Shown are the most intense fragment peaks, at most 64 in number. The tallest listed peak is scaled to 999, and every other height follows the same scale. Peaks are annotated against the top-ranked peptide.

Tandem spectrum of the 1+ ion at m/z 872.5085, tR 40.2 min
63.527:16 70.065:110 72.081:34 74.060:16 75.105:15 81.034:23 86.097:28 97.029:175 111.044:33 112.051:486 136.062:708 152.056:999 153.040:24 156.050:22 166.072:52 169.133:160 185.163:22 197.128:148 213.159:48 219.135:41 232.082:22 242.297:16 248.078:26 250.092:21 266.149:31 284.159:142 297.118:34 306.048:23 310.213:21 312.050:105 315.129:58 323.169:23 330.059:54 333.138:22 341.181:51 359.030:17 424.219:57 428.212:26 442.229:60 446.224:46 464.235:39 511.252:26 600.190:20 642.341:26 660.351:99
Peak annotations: 70.065 P immonium | 72.081 V immonium | 74.060 T immonium | 86.097 L/I immonium | 185.163 a_2 | 213.159 b_2 | 219.135 y_2 | 310.213 b_3 | 446.224 y_5-H2O | 464.235 y_5 | 642.341 y_7-H2O | 660.351 y_7
Putative peptide: LVPVSGTSL [90%]
Chemical formula: C39H69N9O13; Error: -0.3 ppm; Backbone bonds with an ion: 4 of 8; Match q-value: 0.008; Order not shown by the fragments: L1-V2, S5-T7, S8-L9

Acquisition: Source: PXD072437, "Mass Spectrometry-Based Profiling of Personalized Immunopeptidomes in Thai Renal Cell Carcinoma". Taxonomy: Homo sapiens. The samples were not digested with a protease. The instrument was Q Exactive HF.